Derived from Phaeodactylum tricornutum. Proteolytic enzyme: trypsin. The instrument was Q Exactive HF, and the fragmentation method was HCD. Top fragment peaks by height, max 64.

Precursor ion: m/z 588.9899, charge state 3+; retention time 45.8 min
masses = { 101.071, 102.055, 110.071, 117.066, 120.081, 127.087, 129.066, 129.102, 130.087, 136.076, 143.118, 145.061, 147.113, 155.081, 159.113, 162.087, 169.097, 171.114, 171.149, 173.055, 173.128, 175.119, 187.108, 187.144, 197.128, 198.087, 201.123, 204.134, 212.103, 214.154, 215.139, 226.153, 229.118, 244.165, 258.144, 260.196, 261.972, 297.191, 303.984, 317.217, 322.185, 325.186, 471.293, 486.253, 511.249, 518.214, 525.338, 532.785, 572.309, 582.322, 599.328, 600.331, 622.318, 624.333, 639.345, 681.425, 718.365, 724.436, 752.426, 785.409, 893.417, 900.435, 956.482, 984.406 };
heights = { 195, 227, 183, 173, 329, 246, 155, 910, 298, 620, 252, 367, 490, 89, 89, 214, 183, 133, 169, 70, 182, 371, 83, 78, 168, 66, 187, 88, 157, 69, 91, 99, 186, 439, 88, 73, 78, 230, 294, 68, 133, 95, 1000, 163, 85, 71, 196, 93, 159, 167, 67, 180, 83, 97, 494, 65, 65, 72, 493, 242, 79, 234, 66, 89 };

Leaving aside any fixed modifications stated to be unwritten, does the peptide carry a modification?
None.

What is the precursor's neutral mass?
It comes to 1763.948 Da, via (m/z − 1.00728) × 3.

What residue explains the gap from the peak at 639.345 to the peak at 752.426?
The difference is 113.081, which corresponds to leucine or isoleucine (L/I), residue mass 113.084.

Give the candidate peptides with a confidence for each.
#1 KPLDQGILDGQEPGGIK (99%)

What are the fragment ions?
101.071 (Q immonium), 102.055 (E immonium), 129.102 (y(1)-H2O), 130.087 (y(1)-NH3), 147.113 (y(1)), 159.113 (y(3)²⁺), 212.103 (int. PGG), 226.153 (b(2)), 260.196 (y(2)), 317.217 (y(3)), 325.186 (int. PGGI), 471.293 (y(5)), 511.249 (int. PLDQG), 582.322 (b(5)), 600.331 (y(6)), 622.318 (b(6)-NH3), 624.333 (int. PLDQGI), 639.345 (b(6)), 724.436 (a(7)), 752.426 (b(7)), 785.409 (y(8)), 900.435 (y(9))

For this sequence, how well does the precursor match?
Error +3.5 ppm vs. calculated m/z 588.9879.

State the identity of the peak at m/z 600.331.
The ion y(6) accounts for m/z 600.331: the last 6 residues (EPGGIK), charge 1+.

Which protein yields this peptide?
Thioredoxin domain-containing protein (PTTT1_LOCUS10947, A0A8J9SYI2), residues 169 to 185.